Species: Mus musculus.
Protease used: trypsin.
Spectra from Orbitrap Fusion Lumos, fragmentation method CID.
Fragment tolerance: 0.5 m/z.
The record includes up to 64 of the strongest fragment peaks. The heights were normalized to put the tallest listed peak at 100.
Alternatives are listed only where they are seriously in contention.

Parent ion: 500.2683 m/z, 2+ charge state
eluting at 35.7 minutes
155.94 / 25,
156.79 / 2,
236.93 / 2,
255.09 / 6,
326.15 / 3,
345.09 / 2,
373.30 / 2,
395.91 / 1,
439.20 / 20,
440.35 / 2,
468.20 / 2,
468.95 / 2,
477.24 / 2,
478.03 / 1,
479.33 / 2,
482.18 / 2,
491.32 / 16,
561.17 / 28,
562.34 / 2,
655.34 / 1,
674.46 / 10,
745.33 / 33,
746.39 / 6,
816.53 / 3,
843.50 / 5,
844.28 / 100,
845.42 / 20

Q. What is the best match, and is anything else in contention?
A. {"[TMT6plex]-DTDIAVH": "almost certain"}

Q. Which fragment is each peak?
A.
b6	844.28
b5	745.33
b3	561.17
y1	155.94
b6 13C	845.42
y4	439.20
parent-H2O^2	491.32
b4	674.46
y2	255.09
b5 13C	746.39
y3	326.15
a6	816.53
b3 13C	562.34
y4 13C	440.35